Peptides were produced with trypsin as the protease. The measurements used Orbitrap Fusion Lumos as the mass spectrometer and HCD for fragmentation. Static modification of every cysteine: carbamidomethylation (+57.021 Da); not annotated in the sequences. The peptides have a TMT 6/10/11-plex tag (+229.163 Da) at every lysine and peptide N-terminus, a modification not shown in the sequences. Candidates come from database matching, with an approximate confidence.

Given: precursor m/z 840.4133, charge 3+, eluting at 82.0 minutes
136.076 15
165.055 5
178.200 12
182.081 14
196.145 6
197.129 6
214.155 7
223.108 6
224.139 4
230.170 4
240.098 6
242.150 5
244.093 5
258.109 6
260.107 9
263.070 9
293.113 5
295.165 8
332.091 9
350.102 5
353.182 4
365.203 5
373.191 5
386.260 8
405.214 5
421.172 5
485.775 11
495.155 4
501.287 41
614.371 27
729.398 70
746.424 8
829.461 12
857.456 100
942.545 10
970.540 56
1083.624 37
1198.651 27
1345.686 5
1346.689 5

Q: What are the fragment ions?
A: {"y1 +Y": 182.081, "y2 +L": 295.165, "b2 +GV": 386.260, "b3 +D": 501.287, "b4 +L": 614.371, "b5 +D": 729.398, "b6 +Q": 857.456, "b7 +L": 970.540, "b8 +L": 1083.624, "b9 +D": 1198.651, "b10 +M(ox)": 1345.686, "y3-18": 405.214, "a6": 829.461, "a7": 942.545, "internal QL-28": 214.155, "internal EQ-18": 240.098, "internal QL": 242.150, "internal DQ": 244.093, "internal EQ": 258.109, "internal MQ": 260.107, "internal DM(ox)": 263.070, "internal YE": 293.113, "internal DM(ox)S-18": 332.091, "internal DM(ox)S": 350.102, "internal QLM": 373.191, "internal YEQ": 421.172, "imm. Y": 136.076, "intact tag": 230.170, "b10 isotope": 1346.689}

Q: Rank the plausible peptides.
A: GVDLDQLLDM(ox)SYEQLMQLY, probable, 85%; GVDLDQLLDMSYEQLM(ox)QLY, outside chance, 10%

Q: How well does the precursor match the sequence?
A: Computed m/z 840.4131, giving +0.3 ppm error.

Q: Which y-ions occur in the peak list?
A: y1 and y2.

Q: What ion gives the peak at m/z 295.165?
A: m/z 295.165 corresponds to y2, i.e. the last 2 residues (LY), charge 1+.

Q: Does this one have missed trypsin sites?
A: None were missed.